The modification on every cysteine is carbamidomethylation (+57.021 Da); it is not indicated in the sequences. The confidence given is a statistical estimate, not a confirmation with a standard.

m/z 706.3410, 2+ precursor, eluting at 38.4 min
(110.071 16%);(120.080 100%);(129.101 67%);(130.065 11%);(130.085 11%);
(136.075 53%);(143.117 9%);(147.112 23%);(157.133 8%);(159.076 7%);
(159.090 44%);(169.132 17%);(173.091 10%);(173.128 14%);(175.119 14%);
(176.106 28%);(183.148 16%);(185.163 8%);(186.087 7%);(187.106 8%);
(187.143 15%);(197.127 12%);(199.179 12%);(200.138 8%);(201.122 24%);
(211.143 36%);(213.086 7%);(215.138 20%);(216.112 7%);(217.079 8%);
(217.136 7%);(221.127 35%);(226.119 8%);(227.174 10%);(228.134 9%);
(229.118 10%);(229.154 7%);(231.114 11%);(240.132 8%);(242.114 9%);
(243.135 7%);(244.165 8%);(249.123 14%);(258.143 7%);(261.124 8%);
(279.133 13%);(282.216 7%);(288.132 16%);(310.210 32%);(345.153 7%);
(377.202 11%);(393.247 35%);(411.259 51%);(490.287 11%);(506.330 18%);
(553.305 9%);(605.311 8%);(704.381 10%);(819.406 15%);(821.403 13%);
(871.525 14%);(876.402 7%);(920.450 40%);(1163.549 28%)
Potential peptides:
- FTGWTDVDLTEK | 99%
Modified residues: none | Chemical formula: C64H94N14O22 | Monoisotopic mass: 1410.6667 Da | Mass error: +0.5 ppm | Bond coverage: 8 of 11 | Observed mass: 1410.667 Da | Order taken from the database: F1-T2, G3-W4, T10-E11
Annotation:
(110.071 16%) <?>;(120.080 100%) <imm(F)>;(129.101 67%) <y1-H2O>;(130.065 11%) <?>;(130.085 11%) <y1-NH3>;
(136.075 53%) <?>;(143.117 9%) <?>;(147.112 23%) <y1>;(157.133 8%) <?>;(159.076 7%) <?>;
(159.090 44%) <imm(W)>;(169.132 17%) <?>;(173.091 10%) <?>;(173.128 14%) <?>;(175.119 14%) <?>;
(176.106 28%) <?>;(183.148 16%) <?>;(185.163 8%) <?>;(186.087 7%) <?>;(187.106 8%) <?>;
(187.143 15%) <?>;(197.127 12%) <?>;(199.179 12%) <?>;(200.138 8%) <?>;(201.122 24%) <?>;
(211.143 36%) <?>;(213.086 7%) <?>;(215.138 20%) <?>;(216.112 7%) <?>;(217.079 8%) <?>;
(217.136 7%) <?>;(221.127 35%) <a2>;(226.119 8%) <?>;(227.174 10%) <?>;(228.134 9%) <?>;
(229.118 10%) <?>;(229.154 7%) <?>;(231.114 11%) <b2-H2O>;(240.132 8%) <?>;(242.114 9%) <?>;
(243.135 7%) <?>;(244.165 8%) <?>;(249.123 14%) <b2>;(258.143 7%) <y2-H2O>;(261.124 8%) <?>;
(279.133 13%) <?>;(282.216 7%) <?>;(288.132 16%) <b3-H2O>;(310.210 32%) <?>;(345.153 7%) <int. TGW>;
(377.202 11%) <y3>;(393.247 35%) <?>;(411.259 51%) <?>;(490.287 11%) <y4>;(506.330 18%) <?>;
(553.305 9%) <?>;(605.311 8%) <y5>;(704.381 10%) <y6>;(819.406 15%) <y7>;(821.403 13%) <?>;
(871.525 14%) <?>;(876.402 7%) <?>;(920.450 40%) <y8>;(1163.549 28%) <y10>

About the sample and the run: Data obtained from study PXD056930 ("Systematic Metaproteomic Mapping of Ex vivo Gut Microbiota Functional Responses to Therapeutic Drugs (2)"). Proteins were subjected to digestion with trypsin. Instrument and fragmentation method: Orbitrap Exploris 480, HCD.